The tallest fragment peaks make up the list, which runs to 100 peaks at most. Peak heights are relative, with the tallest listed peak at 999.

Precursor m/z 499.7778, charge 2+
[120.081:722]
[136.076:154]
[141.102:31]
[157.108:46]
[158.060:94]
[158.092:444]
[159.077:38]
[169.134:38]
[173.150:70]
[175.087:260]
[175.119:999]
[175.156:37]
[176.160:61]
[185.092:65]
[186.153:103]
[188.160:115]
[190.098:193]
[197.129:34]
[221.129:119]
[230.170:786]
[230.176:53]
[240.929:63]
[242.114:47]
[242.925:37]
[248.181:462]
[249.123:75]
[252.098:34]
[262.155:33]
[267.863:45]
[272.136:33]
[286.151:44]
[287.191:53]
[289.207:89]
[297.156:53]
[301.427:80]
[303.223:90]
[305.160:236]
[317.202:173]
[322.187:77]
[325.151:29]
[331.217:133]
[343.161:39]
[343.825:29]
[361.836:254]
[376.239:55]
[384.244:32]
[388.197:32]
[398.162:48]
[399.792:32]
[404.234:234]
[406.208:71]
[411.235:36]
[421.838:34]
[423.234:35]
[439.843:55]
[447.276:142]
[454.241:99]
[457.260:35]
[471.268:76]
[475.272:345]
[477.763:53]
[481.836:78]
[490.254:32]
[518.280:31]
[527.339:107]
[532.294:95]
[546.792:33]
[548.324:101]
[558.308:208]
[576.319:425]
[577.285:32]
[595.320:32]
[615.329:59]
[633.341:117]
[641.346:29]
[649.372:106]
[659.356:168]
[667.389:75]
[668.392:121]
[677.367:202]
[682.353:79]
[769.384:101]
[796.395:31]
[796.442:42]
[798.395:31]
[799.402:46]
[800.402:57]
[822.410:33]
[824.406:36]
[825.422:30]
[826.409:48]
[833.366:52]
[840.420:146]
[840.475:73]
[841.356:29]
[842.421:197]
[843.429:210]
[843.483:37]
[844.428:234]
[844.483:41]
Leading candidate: [+229.1629]-SSATTFR
Confidence: very strong
Modified residues: a TMT 6/10/11-plex tag on the N-terminus; Elemental formula: C40[13C]4H72N11[15N]O14; Calculated mass: 997.5395 Da; Precursor mass error: +1.5 ppm; Matched intensity: 52%; Backbone bonds with an ion: 6 of 6; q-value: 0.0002; From protein: Complement C3 (C3, P01027); Position in protein: 1304-1310; Organism: Mus musculus
Interpreted peaks: y1+ 175.119 | y2+ 322.187 | y3+ 423.234 | y5+ 595.320 | y6+ 682.353 | b1+ 317.202 | b2+ 404.234 | b3+ 475.272 | b4+ 576.319 | b5+ 677.367 | y1-H2O+ 157.108 | y1-NH3+ 158.092 | y2-NH3+ 305.160 | y3-NH3+ 406.208 | b3-H2O+ 457.260 | b4-H2O+ 558.308 | b5-H2O+ 659.356 | a1+ 289.207 | a2+ 376.239 | a3+ 447.276 | a4+ 548.324 | a5+ 649.372 | int SA 159.077 | int TF-CO 221.129 | int TF 249.123 | Imm-F 120.081 | whole tag 230.170

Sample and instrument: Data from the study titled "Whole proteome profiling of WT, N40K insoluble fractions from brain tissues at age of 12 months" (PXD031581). This sample is of Mus musculus origin. Sample details: run type: fraction series; material: hippocampus; time: 12 months of age; extract: RIPA-insoluble fraction (8 M urea, 2% SDS); tmt mix: wild type and N40K transgenic; fraction: 36. Proteins were digested with trypsin. Instrument = Q Exactive HF; fragmentation = HCD.